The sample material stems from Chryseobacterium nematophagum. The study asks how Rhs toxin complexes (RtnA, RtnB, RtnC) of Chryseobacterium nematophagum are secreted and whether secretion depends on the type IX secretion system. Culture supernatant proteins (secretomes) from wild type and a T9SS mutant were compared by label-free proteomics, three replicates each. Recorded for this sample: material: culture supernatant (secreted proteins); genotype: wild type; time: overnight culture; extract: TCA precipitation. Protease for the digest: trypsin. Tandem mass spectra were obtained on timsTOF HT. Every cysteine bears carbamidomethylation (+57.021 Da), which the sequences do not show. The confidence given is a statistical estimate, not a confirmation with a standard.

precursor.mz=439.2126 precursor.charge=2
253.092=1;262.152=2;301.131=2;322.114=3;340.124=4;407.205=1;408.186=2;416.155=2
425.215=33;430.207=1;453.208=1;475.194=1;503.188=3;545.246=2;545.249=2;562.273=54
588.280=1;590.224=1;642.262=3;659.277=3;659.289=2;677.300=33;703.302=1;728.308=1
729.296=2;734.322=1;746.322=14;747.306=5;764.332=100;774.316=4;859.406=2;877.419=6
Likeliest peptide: ISDHYSR
Chance of being right: 0.99
Other candidates: none
Theoretical neutral mass: 876.4090 Da; Precursor mass error: +1.9 ppm; Share of listed intensity explained: 93%; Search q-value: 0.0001; Precursor neutral mass: 876.411 Da
Labelled peaks: 253.092 = internal DH | 262.152 = y2+ | 301.131 = internal HY | 322.114 = internal SDH-H2O | 340.124 = internal SDH | 407.205 = y3-H2O+ | 408.186 = y3-NH3+ | 416.155 = internal DHY | 425.215 = y3+ | 430.207 = precursor-H2O++ | 453.208 = b4+ | 503.188 = internal SDHY | 545.246 = y4-NH3+ | 562.273 = y4+ | 659.289 = y5-H2O+ | 677.300 = y5+ | 703.302 = b6+ | 746.322 = y6-H2O+ | 747.306 = y6-NH3+ | 764.332 = y6+ | 877.419 = precursor+